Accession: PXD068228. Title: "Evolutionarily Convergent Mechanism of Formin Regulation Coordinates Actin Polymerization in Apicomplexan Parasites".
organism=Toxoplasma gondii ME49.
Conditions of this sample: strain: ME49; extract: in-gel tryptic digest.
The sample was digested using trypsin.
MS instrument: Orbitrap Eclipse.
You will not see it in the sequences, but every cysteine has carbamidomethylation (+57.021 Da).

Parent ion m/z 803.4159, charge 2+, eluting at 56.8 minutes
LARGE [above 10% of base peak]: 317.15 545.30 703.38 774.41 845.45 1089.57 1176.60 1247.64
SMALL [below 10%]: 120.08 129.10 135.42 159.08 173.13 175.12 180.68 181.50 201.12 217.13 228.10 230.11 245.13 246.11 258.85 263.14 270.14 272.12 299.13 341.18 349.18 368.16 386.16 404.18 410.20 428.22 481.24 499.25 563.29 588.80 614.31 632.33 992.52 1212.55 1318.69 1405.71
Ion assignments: 120.08: imm F | 159.08: int SA | 173.13: a_2+ | 175.12: y_1+ | 201.12: b_2+ | 228.10: int SSA-H2O | 230.11: int SAA | 245.13: y_2-NH3+ | 246.11: int SSA | 270.14: b_3-H2O+ | 317.15: int SSAA | 341.18: b_4-H2O+ | 349.18: y_3+ | 499.25: b_6-H2O+ | 545.30: y_5+ | 588.80: y_12++ | 614.31: b_7+ | 632.33: y_6+ | 703.38: y_7+ | 774.41: y_8+ | 845.45: y_9+ | 992.52: y_10+ | 1089.57: y_11+ | 1176.60: y_12+ | 1247.64: y_13+ | 1318.69: y_14+ | 1405.71: y_15+
Interpretation: ISSAASPFAAASPVSSR (confidence 99%)
Molecular formula: C69H112N20O24
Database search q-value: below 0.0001
Protein match: Protein phosphatase 2C domain-containing protein (TGME49_236260, S8ETD0)
Protein positions: 52-68
Species: Toxoplasma gondii